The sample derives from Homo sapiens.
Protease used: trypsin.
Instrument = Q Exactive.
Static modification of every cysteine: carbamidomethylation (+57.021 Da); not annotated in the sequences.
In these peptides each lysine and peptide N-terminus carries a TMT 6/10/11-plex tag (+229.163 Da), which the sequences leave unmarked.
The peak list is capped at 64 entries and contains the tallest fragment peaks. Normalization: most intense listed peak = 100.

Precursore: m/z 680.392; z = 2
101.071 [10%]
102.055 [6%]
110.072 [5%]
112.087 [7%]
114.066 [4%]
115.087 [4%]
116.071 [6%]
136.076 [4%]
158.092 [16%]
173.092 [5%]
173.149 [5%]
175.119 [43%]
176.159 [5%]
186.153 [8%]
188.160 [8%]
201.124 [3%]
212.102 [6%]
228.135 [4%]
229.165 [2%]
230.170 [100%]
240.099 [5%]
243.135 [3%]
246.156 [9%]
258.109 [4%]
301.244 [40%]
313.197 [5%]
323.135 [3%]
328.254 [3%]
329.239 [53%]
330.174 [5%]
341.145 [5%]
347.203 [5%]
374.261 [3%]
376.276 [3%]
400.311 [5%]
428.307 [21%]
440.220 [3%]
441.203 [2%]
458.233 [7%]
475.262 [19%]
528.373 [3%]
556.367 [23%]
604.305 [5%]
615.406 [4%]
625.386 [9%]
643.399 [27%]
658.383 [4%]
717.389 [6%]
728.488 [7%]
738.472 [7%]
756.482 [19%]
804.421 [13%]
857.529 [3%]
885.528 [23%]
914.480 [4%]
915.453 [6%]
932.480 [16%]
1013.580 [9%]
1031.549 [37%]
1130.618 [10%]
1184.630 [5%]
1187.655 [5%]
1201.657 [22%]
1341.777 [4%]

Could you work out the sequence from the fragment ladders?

The precursor, m/z 680.392 with charge state 2+, has neutral mass 1358.769 Da.

The y series goes from the C-terminus, and its starting value is water plus a proton (19.018):
y1 175.119: +156.101 = R
y2 246.156: +71.037 = A
y3 347.203: +101.047 = T
y4 475.262: +128.059 = Q
y5 604.305: +129.043 = E
y6 717.389: +113.084 = L/I
y7 804.421: +87.032 = S
y8 932.480: +128.059 = Q
y9 1031.549: +99.069 = V
MH+ minus the last y ion: 328.23 = V with the terminal +229.16

Reading from the N-terminal end, the b series starts at a proton (1.007):
b1 329.239: +328.232 = V with the terminal +229.16
b2 428.307: +99.068 = V
b3 556.367: +128.060 = Q
b4 643.399: +87.032 = S
b5 756.482: +113.083 = L/I
b6 885.528: +129.046 = E
b7 1013.580: +128.052 = Q
Last b ion to whole peptide (MH+, less water): 328.19 = a stretch of undetermined residues

The matched peptide reads VVQSLEQTAR and has a calculated mass of 1358.772 Da. Caveat: nothing in these steps tells L from I.

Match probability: 0.99
Assigned peaks: y1 (175.119), y2 (246.156), y3 (347.203), y4 (475.262), y5 (604.305), y6 (717.389), y7 (804.421), y8 (932.480), y9 (1031.549), b1 (329.239), b2 (428.307), b3 (556.367), b4 (643.399), b5 (756.482), b6 (885.528), b7 (1013.580), y1-NH3 (158.092), y3-NH3 (330.174), y4-NH3 (458.233), y8-NH3 (915.453), b4-H2O (625.386), b5-H2O (738.472), a1 (301.244), a2 (400.311), a3 (528.373), a4 (615.406), a5 (728.488), a6 (857.529), int TA (173.092), int SL (201.124), int VQ (228.135), int EQ-H2O (240.099), int LE (243.135), int EQ (258.109), immonium Q (101.071), immonium E (102.055), immonium R-NH3 (112.087), whole tag (230.170)